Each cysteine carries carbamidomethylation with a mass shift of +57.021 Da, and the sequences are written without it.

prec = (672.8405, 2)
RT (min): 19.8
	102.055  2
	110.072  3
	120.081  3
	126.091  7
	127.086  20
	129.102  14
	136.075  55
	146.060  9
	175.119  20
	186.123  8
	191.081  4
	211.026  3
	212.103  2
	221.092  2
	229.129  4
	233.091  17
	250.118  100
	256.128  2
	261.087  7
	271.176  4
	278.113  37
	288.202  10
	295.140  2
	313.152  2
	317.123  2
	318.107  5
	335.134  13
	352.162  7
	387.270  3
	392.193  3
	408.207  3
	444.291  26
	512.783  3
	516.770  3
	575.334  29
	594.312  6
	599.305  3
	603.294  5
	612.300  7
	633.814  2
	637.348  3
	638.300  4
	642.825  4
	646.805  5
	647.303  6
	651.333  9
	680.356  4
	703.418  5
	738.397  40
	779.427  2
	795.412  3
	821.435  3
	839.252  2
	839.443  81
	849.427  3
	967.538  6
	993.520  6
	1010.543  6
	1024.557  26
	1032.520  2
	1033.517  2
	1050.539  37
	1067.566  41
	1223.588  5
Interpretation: NYGK(+43.01)TYMGVIR (prob. 90%)
Precursor error: +0.6 ppm
Explained intensity: 70%
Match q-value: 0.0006
Protein: thioredoxin-dependent peroxiredoxin (SCO2901, Q9KZQ2)
Species: Streptomyces coelicolor
Measured neutral mass: 1343.666 Da
Marked peaks:
	102.055  2 "n/a"
	110.072  3 "n/a"
	120.081  3 "n/a"
	126.091  7 "n/a"
	127.086  20 "n/a"
	129.102  14 "n/a"
	136.075  55 "imm(Y)"
	146.060  9 "n/a"
	175.119  20 "y1"
	186.123  8 "n/a"
	191.081  4 "n/a"
	211.026  3 "n/a"
	212.103  2 "n/a"
	221.092  2 "internal YG"
	229.129  4 "internal GK(+43.01)"
	233.091  17 "n/a"
	250.118  100 "a2"
	256.128  2 "n/a"
	261.087  7 "b2-NH3"
	271.176  4 "y2-NH3"
	278.113  37 "b2"
	288.202  10 "y2"
	295.140  2 "b5-H2O 2+"
	313.152  2 "n/a"
	317.123  2 "b3-H2O"
	318.107  5 "b3-NH3"
	335.134  13 "b3"
	352.162  7 "n/a"
	387.270  3 "y3"
	392.193  3 "internal YGK(+43.01)"
	408.207  3 "n/a"
	444.291  26 "y4"
	512.783  3 "n/a"
	516.770  3 "n/a"
	575.334  29 "y5"
	594.312  6 "n/a"
	599.305  3 "n/a"
	603.294  5 "n/a"
	612.300  7 "n/a"
	633.814  2 "n/a"
	637.348  3 "n/a"
	638.300  4 "n/a"
	642.825  4 "n/a"
	646.805  5 "n/a"
	647.303  6 "n/a"
	651.333  9 "n/a"
	680.356  4 "n/a"
	703.418  5 "n/a"
	738.397  40 "y6"
	779.427  2 "n/a"
	795.412  3 "n/a"
	821.435  3 "y7-H2O"
	839.252  2 "n/a"
	839.443  81 "y7"
	849.427  3 "n/a"
	967.538  6 "n/a"
	993.520  6 "y8-NH3"
	1010.543  6 "y8"
	1024.557  26 "n/a"
	1032.520  2 "n/a"
	1033.517  2 "n/a"
	1050.539  37 "y9-NH3"
	1067.566  41 "y9"
	1223.588  5 "n/a"

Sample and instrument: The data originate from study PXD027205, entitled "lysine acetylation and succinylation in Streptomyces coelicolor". The sample under study is from Streptomyces coelicolor. The study maps lysine acetylation and succinylation in Streptomyces coelicolor and tests how deleting the sirtuin-type deacylases CobB1 and CobB2 changes them. Wild type was profiled for the acetylome, and wild type, ∆SccobB1 and ∆SccobB2 were quantified in three biological replicates after antibody enrichment of acetylated or succinylated peptides. The sample: strain: M145; material: mycelium cells; medium: TSB with 50 mM glucose; time: log phase, 2 days. Digest: trypsin. Note that the data were acquired on Q Exactive HF-X with HCD fragmentation.